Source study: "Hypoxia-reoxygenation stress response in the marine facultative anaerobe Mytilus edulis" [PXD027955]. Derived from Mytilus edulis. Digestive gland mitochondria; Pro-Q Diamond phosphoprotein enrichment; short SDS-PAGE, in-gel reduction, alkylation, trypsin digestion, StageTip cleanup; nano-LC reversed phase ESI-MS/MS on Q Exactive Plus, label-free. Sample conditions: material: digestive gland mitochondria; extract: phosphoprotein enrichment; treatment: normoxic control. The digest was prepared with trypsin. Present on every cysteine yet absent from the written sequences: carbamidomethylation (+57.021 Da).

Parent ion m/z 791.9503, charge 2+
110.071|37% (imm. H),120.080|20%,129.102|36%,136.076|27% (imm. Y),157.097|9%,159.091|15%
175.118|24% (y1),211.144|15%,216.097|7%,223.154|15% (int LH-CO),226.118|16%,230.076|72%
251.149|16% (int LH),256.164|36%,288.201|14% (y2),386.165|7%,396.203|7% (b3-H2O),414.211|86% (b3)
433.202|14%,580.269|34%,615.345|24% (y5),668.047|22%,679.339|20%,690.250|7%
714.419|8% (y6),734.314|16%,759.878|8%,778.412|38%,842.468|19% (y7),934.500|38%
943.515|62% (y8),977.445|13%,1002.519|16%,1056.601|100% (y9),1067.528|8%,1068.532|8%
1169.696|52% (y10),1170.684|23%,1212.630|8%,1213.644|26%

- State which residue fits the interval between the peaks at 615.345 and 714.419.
  The match is valine (V): gap 99.074, residue mass 99.068.

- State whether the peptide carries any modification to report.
  No modification to report.

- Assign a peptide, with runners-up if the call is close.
  YLHILTQVPTELR
Chance of being right: 0.99